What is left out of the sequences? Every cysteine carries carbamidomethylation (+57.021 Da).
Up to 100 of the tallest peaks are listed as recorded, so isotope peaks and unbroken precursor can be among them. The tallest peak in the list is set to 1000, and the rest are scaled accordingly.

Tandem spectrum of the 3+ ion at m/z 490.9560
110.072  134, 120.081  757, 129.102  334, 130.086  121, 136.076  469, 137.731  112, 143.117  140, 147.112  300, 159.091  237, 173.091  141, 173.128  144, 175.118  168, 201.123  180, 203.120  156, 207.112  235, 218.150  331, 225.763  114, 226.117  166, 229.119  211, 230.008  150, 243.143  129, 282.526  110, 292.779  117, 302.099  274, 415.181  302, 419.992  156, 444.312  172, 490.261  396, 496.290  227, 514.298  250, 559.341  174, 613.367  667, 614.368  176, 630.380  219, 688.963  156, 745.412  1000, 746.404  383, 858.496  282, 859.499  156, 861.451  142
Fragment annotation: 147.112: y1 +K, 218.150: y2 +A, 444.312: y4 +II, 559.341: y5 +D, 630.380: y6 +A, 745.412: y7 +D, 858.496: y8 +I, 243.143: b2 +NK, 514.298: b5 +GIT, 613.367: b6 +V, 129.102: y1-18, 130.086: y1-17, 201.123: y2-17, 226.117: b2-17, 496.290: b5-18, 229.119: internal ID, 302.099: internal DAD, 415.181: internal IDAD, 614.368: b6+i, 859.499: y8+i
Peptide matches:
- NKGITVIDADIIAK (prob. 99%)
PTMs: none
Precursor error: +0.6 ppm
Share of listed intensity explained: 56%
Residues the ladder does not order: N1-K2, G3-T5

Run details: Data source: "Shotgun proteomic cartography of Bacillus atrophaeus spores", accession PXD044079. Origin (species): Bacillus atrophaeus ATCC 9372. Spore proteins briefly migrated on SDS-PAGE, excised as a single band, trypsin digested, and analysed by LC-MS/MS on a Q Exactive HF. Conditions of this sample: strain: ATCC 9372; material: spores; extract: SDS-PAGE single band, trypsin digest. Digestion enzyme: trypsin. Instrument for these spectra: Q Exactive HF.